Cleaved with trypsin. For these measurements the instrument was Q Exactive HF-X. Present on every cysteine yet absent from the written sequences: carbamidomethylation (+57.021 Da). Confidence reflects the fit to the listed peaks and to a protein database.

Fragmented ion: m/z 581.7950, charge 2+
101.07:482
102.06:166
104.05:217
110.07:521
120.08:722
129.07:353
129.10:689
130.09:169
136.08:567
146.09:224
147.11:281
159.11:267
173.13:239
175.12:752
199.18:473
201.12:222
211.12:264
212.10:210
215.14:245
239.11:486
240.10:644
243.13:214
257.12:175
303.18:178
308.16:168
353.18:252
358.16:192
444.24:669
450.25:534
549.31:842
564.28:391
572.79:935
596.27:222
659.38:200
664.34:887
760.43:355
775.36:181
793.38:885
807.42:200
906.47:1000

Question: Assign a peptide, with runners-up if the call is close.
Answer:
1. QQLEDVFQR (confidence 99%)

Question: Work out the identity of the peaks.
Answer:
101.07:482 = a1
102.06:166 = imm E
104.05:217 = ?
110.07:521 = ?
120.08:722 = imm F
129.07:353 = ?
129.10:689 = ?
130.09:169 = ?
136.08:567 = ?
146.09:224 = ?
147.11:281 = ?
159.11:267 = ?
173.13:239 = ?
175.12:752 = y1
199.18:473 = ?
201.12:222 = ?
211.12:264 = ?
212.10:210 = ?
215.14:245 = int. LE-CO
239.11:486 = b2-H2O
240.10:644 = b2-NH3
243.13:214 = int. LE
257.12:175 = b2
303.18:178 = y2
308.16:168 = ?
353.18:252 = b3-NH3
358.16:192 = int. LED
444.24:669 = ?
450.25:534 = y3
549.31:842 = y4
564.28:391 = ?
572.79:935 = p-H2O^2
596.27:222 = b5-H2O
659.38:200 = ?
664.34:887 = y5
760.43:355 = ?
775.36:181 = ?
793.38:885 = y6
807.42:200 = ?
906.47:1000 = y7

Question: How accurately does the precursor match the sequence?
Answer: Calculated m/z 581.7962 implies an error of -2.1 ppm.

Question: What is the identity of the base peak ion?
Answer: The ion at m/z 906.47 is y7, corresponding to the last 7 residues (LEDVFQR), charge 1+.